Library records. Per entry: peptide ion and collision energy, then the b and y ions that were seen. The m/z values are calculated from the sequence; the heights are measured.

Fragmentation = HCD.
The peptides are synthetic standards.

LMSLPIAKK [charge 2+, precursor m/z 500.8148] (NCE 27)
147.113/0.04 (y(1))
245.132/0.26 (b(2))
275.208/0.03 (y(2))
278.694/0.02 (y(5)²⁺)
332.164/0.14 (b(3))
335.237/0.01 (y(6)²⁺)
346.245/0.03 (y(3))
378.753/0.06 (y(7)²⁺)
444.273/0.16 (y(8)²⁺)
445.248/0.02 (b(4))
459.329/0.01 (y(4))
542.301/0.01 (b(5))
556.382/0.44 (y(5))
669.466/0.08 (y(6))
726.422/0.01 (b(7))
756.498/1.00 (y(7))
854.517/0.01 (b(8))
887.538/0.16 (y(8))

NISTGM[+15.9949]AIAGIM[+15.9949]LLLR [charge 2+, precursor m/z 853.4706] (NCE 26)
175.119/0.18 (y(1))
228.134/0.27 (b(2))
288.203/0.09 (y(2))
315.166/0.07 (b(3))
401.287/0.05 (y(3))
661.407/0.14 (y(5))
691.308/0.14 (b(7))
696.391/0.06 (y(13)²⁺)
739.907/0.29 (y(14)²⁺)
804.392/0.15 (b(8))
831.512/0.54 (y(7))
875.429/0.06 (b(9))
902.549/1.00 (y(8))
1015.633/0.30 (y(9))
1086.670/0.32 (y(10))
1290.727/0.20 (y(12))
1391.775/0.08 (y(13))
1478.807/0.07 (y(14))

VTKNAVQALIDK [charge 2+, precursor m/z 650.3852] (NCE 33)
147.113/0.37 (y(1))
201.123/0.19 (b(2))
262.140/0.50 (y(2))
329.218/0.05 (b(3))
375.224/0.30 (y(3))
406.735/0.04 (b(8)²⁺)
443.261/0.19 (b(4))
488.308/0.15 (y(4))
514.298/0.12 (b(5))
550.327/0.78 (y(10)²⁺)
559.345/0.21 (y(5))
577.332/0.04 (b(11)²⁺)
600.851/0.41 (y(11)²⁺)
613.367/0.09 (b(6))
687.404/0.27 (y(6))
786.472/0.36 (y(7))
812.462/0.11 (b(8))
857.509/0.48 (y(8))
925.547/0.11 (b(9))
971.552/1.00 (y(9))
1038.631/0.03 (b(10))
1099.647/0.30 (y(10))

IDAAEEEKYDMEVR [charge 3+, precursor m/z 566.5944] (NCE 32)
175.119/0.16 (y(1))
229.118/0.53 (b(2))
274.187/0.38 (y(2))
300.155/0.13 (b(3))
371.193/0.01 (b(4))
403.230/0.06 (y(3))
470.731/0.08 (y(7)²⁺)
534.270/0.31 (y(4))
535.253/0.10 (y(8)²⁺)
599.774/0.10 (y(9)²⁺)
649.297/0.25 (y(5))
664.295/0.25 (y(10)²⁺)
699.814/0.39 (y(11)²⁺)
735.332/0.78 (y(12)²⁺)
792.846/1.00 (y(13)²⁺)
812.361/0.55 (y(6))
940.456/0.26 (y(7))
1069.498/0.22 (y(8))
1198.541/0.15 (y(9))
1327.583/0.06 (y(10))
1398.621/0.02 (y(11))

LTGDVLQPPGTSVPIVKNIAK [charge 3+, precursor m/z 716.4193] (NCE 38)
147.113/0.37 (y(1))
215.139/0.53 (b(2))
218.150/0.26 (y(2))
331.234/0.15 (y(3))
387.187/0.37 (b(4))
441.792/0.21 (y(8)²⁺)
445.277/0.28 (y(4))
486.256/0.33 (b(5))
573.372/0.24 (y(5))
599.340/0.11 (b(6))
662.403/0.12 (y(13)²⁺)
672.440/0.23 (y(6))
710.930/0.78 (y(14)²⁺)
727.398/0.13 (b(7))
785.524/0.14 (y(7))
882.577/1.00 (y(8))
1068.678/0.06 (y(10))
1226.747/0.05 (y(12))
1323.799/0.16 (y(13))
1420.852/0.11 (y(14))

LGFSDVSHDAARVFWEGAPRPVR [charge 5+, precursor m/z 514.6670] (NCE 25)
171.113/0.46 (b(2))
175.119/0.04 (y(1))
318.181/0.05 (b(3))
376.730/0.21 (y(7)²⁺)
441.251/0.06 (y(8)²⁺)
514.288/0.04 (y(13)³⁺)
537.967/0.25 (y(14)³⁺)
576.309/0.20 (y(15)³⁺)
607.825/0.04 (y(10)²⁺)
621.996/0.26 (y(16)³⁺)
651.006/0.72 (y(17)³⁺)
657.359/0.04 (y(11)²⁺)
684.029/0.28 (y(18)³⁺)
722.371/0.49 (y(19)³⁺)
751.382/1.00 (y(20)³⁺)